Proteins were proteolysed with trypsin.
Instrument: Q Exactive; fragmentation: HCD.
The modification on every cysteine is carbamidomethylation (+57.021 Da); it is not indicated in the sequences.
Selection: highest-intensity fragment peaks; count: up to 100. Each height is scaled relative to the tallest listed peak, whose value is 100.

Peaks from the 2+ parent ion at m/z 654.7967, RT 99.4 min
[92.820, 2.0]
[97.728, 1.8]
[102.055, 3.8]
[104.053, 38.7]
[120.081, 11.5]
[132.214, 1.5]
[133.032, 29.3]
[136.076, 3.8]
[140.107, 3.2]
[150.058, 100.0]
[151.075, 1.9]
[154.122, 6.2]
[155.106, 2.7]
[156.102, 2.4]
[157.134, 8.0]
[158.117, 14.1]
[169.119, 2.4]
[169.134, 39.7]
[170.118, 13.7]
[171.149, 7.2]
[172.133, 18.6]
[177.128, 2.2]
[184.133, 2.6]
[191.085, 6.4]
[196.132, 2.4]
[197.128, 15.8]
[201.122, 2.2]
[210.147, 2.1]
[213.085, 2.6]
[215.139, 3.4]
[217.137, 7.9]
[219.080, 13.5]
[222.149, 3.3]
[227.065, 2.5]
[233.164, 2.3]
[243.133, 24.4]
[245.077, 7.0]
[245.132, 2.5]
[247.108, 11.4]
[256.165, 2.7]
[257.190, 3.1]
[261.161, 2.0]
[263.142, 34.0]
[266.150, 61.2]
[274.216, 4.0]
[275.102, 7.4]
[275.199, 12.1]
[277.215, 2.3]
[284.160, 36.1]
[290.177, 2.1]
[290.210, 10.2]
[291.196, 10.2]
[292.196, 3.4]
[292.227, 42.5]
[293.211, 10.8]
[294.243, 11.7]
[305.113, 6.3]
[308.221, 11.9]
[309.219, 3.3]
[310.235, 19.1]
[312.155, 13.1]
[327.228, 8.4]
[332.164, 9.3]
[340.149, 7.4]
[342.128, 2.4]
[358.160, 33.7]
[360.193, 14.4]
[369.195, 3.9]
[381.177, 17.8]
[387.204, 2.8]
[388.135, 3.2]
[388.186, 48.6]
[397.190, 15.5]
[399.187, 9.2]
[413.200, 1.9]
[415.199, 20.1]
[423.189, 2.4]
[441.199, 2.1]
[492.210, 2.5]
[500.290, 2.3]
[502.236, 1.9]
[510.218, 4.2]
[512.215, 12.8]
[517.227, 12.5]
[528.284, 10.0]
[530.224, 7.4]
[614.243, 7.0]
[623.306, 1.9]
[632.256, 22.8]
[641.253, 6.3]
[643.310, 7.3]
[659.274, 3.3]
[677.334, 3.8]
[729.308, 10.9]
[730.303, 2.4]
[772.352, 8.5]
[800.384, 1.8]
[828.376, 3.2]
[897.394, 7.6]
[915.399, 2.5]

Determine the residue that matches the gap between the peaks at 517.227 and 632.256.
With a residue mass of 115.027, aspartate (D) matches the gap of 115.029.

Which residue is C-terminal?
Methionine (M).

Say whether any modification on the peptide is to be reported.
Yes, modified as follows: cyclisation to pyroglutamate on the N-terminus.

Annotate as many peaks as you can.
150.058 [y1 +M], 263.142 [y2 +I], 677.334 [y6], 275.102 [b2 +[-17.0265]-QY], 388.186 [b3 +L], 517.227 [b4 +E], 632.256 [b5 +D], 729.308 [b6 +P], 828.376 [b7 +V], 245.132 [y2-H2O], 614.243 [b5-H2O], 897.394 [b8-H2O], 247.108 [a2], 360.193 [a3], 800.384 [a7], 266.150 [internal PVS-H2O], 284.160 [internal PVS], 312.155 [internal DPV], 332.164 [internal SMI], 340.149 [internal LED-H2O], 342.128 [internal EDP], 358.160 [internal LED], 399.187 [internal DPVS], 415.199 [internal PVSM], 441.199 [internal EDPV], 528.284 [internal PVSMI], 102.055 [imm E], 104.053 [imm M], 136.076 [imm Y]

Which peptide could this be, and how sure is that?
[-17.0265]-QYLEDPVSMIM
Assignment confidence: 99%

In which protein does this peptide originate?
dihydrolipoyllysine-residue acetyltransferase (PSYICH_LOCUS13433, A0A9P0D801), residues 497 to 507.

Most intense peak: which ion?
The peak at m/z 150.058 is assigned to y1, which represents the last residue (M), charge 1+.